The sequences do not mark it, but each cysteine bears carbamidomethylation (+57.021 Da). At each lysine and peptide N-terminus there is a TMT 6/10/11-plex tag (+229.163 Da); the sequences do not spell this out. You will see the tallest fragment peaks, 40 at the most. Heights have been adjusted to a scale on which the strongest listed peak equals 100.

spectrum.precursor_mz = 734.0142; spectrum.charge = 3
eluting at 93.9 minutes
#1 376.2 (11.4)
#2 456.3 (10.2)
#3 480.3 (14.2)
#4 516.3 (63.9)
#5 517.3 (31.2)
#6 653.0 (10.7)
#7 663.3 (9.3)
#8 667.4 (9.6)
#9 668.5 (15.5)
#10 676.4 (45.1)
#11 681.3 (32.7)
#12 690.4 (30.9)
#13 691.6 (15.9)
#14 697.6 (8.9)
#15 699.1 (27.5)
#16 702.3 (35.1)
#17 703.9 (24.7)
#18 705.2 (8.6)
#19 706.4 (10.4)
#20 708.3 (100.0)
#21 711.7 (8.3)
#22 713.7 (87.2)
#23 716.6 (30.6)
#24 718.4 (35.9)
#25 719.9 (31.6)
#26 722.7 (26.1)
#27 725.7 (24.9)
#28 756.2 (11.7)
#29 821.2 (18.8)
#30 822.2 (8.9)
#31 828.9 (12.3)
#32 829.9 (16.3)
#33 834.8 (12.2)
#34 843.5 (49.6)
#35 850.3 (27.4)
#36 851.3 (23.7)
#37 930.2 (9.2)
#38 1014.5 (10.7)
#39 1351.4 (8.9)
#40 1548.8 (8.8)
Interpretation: SYPLCPYCYNHPPFR (0.90)
Theoretical neutral mass: 2199.0233 Da; Explained intensity: 27%; Backbone bonds with an ion: 4 of 14; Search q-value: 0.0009; Source protein: DNA topoisomerase 3-beta-1 (TOP3B, O95985); Position in protein: 684-698; Precursor neutral mass: 2199.021 Da; Order not fixed by the main ion series: S1-Y2, P3-L4, P6-H11, P12-R15
Marked peaks:
#1 376.2 (11.4) = none
#2 456.3 (10.2) = none
#3 480.3 (14.2) = b2+
#4 516.3 (63.9) = y4+
#5 517.3 (31.2) = none
#6 653.0 (10.7) = none
#7 663.3 (9.3) = none
#8 667.4 (9.6) = none
#9 668.5 (15.5) = none
#10 676.4 (45.1) = none
#11 681.3 (32.7) = none
#12 690.4 (30.9) = b4+
#13 691.6 (15.9) = b4+ isotope
#14 697.6 (8.9) = none
#15 699.1 (27.5) = none
#16 702.3 (35.1) = none
#17 703.9 (24.7) = none
#18 705.2 (8.6) = none
#19 706.4 (10.4) = none
#20 708.3 (100.0) = b9-H2O++
#21 711.7 (8.3) = none
#22 713.7 (87.2) = none
#23 716.6 (30.6) = none
#24 718.4 (35.9) = none
#25 719.9 (31.6) = none
#26 722.7 (26.1) = none
#27 725.7 (24.9) = none
#28 756.2 (11.7) = y11++
#29 821.2 (18.8) = none
#30 822.2 (8.9) = none
#31 828.9 (12.3) = none
#32 829.9 (16.3) = none
#33 834.8 (12.2) = none
#34 843.5 (49.6) = none
#35 850.3 (27.4) = b5+
#36 851.3 (23.7) = none
#37 930.2 (9.2) = none
#38 1014.5 (10.7) = none
#39 1351.4 (8.9) = none
#40 1548.8 (8.8) = none

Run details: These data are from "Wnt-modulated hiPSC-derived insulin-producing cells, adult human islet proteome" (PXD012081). Species of origin: Homo sapiens. Sample details: run type: fraction series; material: hiPSC-derived pancreatic endocrine cells and adult pancreatic islets (mixed in TMT pool); extract: basic pH reversed-phase peptide fraction. Enzyme: trypsin. Mass spectrometer: Orbitrap Fusion. Fragmentation method: CID. Fragments were measured at unit resolution, so match them within 0.5 m/z.